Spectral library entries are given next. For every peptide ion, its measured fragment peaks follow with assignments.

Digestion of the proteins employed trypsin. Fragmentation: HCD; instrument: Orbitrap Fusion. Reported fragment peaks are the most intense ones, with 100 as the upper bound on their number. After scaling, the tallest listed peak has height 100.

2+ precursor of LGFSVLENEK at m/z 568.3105
(110.072,13)
(120.074,13)
(120.082,100) (immonium F)
(129.103,31) (y1-H2O)
(132.557,14)
(136.077,19)
(140.917,12)
(143.119,13) (a2)
(144.400,10)
(147.114,27) (y1)
(158.996,12)
(170.168,12)
(171.114,23) (b2)
(179.215,13)
(185.165,15)
(201.126,25)
(202.778,15)
(230.131,14)
(301.157,16)
(312.183,17)
(332.711,15)
(449.974,15)
(614.355,24)
(632.330,42) (y5)
(702.392,41)
(731.397,26) (y6)
(818.433,40) (y7)
(853.464,17)
(965.508,22) (y8)
(1022.529,29) (y9)
(1023.547,24)
Estimated confidence: very high

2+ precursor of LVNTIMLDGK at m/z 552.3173
(116.072,2)
(120.082,21)
(129.104,12) (y1-H2O)
(130.088,6) (y1-NH3)
(133.087,13)
(136.077,13)
(138.642,2)
(141.210,2)
(147.115,9) (y1)
(155.083,3)
(157.509,2)
(159.079,4)
(173.130,4)
(175.121,5)
(177.115,5)
(185.167,100) (a2)
(186.125,2) (y2-H2O)
(187.146,6)
(188.105,5)
(197.131,3)
(198.091,4)
(199.183,3)
(201.090,3)
(201.127,6)
(201.421,2)
(204.137,16) (y2)
(207.116,3)
(213.163,30) (b2)
(215.142,6)
(216.101,10)
(218.153,5)
(226.122,3)
(227.180,2)
(229.122,3)
(233.170,4)
(239.118,3)
(240.101,5)
(245.132,3)
(304.093,3)
(311.176,3) (int NTI-H2O)
(319.166,16) (y3)
(325.190,6)
(326.212,5)
(327.207,4) (b3)
(329.187,12) (int NTI)
(349.318,3)
(353.189,13)
(381.219,3)
(410.246,5) (b4-H2O)
(414.732,5)
(428.256,4) (b4)
(432.252,17) (y4)
(437.732,6)
(460.231,8) (int NTIM)
(498.751,4)
(504.289,5)
(509.185,5)
(509.281,14)
(541.377,5)
(543.830,26)
(544.322,3)
(560.289,4)
(563.297,27) (y5)
(603.351,3)
(622.365,12)
(676.381,16) (y6)
(706.438,4)
(729.403,7)
(735.454,8)
(777.437,13)
(797.456,4)
(848.534,5)
(869.504,5)
(873.478,8)
(874.455,11) (y8-NH3)
(876.441,4)
(891.479,59) (y8)
(990.553,9)
Estimated confidence: very high

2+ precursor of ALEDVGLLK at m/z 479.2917
(110.072,17)
(120.082,53)
(129.067,7)
(129.104,20) (y1-H2O)
(130.051,5)
(130.087,10) (y1-NH3)
(136.077,30)
(147.114,19) (y1)
(157.135,100) (a2)
(158.095,6)
(159.115,5)
(169.135,6)
(173.431,8)
(175.121,42)
(175.137,5)
(185.131,29) (b2)
(185.167,40)
(187.110,5)
(187.146,28)
(197.131,35)
(199.183,7)
(201.126,8)
(204.137,13)
(207.115,5)
(209.095,5)
(213.163,13)
(215.142,53)
(216.102,6)
(225.126,7)
(231.127,7)
(242.080,7)
(243.137,15)
(244.169,8)
(249.164,12)
(251.106,41)
(253.169,5)
(260.200,21) (y2)
(261.159,6)
(270.189,5)
(271.180,5)
(272.127,6) (int DVG)
(277.159,6)
(279.101,6)
(288.206,8)
(310.146,6)
(312.160,5)
(313.155,14)
(341.151,7)
(351.208,13)
(375.229,6)
(385.213,5) (int DVGL)
(387.280,8)
(389.257,14)
(401.171,5) (int EDVG)
(402.253,11)
(416.268,6)
(430.310,12) (y4)
(439.237,14)
(470.787,6)
(474.296,6)
(475.780,6)
(486.263,8)
(486.350,21)
(508.295,7)
(512.327,6)
(514.260,14)
(515.340,25)
(518.303,17)
(529.373,25) (y5)
(530.368,5)
(532.271,5)
(536.292,18)
(549.291,8)
(550.278,13)
(566.305,15)
(567.302,60)
(590.826,6)
(599.436,48)
(626.376,10)
(627.364,12)
(631.387,12)
(644.404,27) (y6)
(656.404,6)
(672.408,12)
(678.406,33)
(680.402,6)
(713.376,5)
(714.380,18)
(716.421,9)
(727.425,11)
(743.447,7)
(744.469,6)
(745.436,47)
(755.426,32) (y7-H2O)
(773.455,63) (y7)
(785.543,5)
(831.505,6)
(832.513,6)
(844.508,5)
(886.542,6) (y8)
Estimated confidence: very high

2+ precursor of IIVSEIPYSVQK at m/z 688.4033
(110.072,7)
(112.882,3)
(120.082,14)
(126.766,3)
(129.104,24) (y1-H2O)
(130.088,7) (y1-NH3)
(135.506,4)
(136.077,22) (immonium Y)
(143.119,3)
(147.115,14) (y1)
(148.063,4)
(152.550,4)
(158.095,5)
(159.094,5)
(159.114,6)
(161.259,4)
(162.730,5)
(173.411,5)
(175.121,14)
(183.058,4)
(183.152,10)
(185.167,12)
(187.109,12)
(187.146,5)
(199.110,6)
(199.183,100) (a2)
(201.126,8)
(211.146,4)
(213.163,6)
(215.142,11)
(217.084,7)
(223.111,8)
(227.105,12)
(227.178,71) (b2)
(228.137,8)
(229.122,7)
(230.115,6)
(243.138,6)
(244.096,7)
(251.104,6)
(257.162,6) (y2-H2O)
(259.149,5)
(261.128,7)
(275.175,5) (y2)
(294.185,12)
(298.143,17) (int VSE-H2O)
(316.153,12) (int VSE)
(326.247,8) (b3)
(348.161,8) (int PYS)
(374.244,6) (y3)
(395.226,7)
(411.232,7)
(429.222,11)
(461.278,14) (y4)
(501.250,5)
(505.484,5)
(524.318,8) (b5-H2O)
(542.318,6)
(543.317,14)
(575.290,12) (int PYSVQ)
(598.825,7)
(599.324,20)
(605.658,9)
(613.361,6)
(630.296,10)
(672.353,6)
(721.397,81) (y6)
(758.403,8)
(794.424,8)
(813.451,6)
(814.472,27)
(815.464,14)
(834.492,13)
(835.488,14)
(873.432,11)
(882.424,7)
(910.492,8)
(963.521,8) (y8)
(992.513,10)
(1050.559,30) (y9)
(1078.574,7)
(1149.630,34) (y10)
(1150.634,42) (y10 13C)
(1196.639,11)
Estimated confidence: very high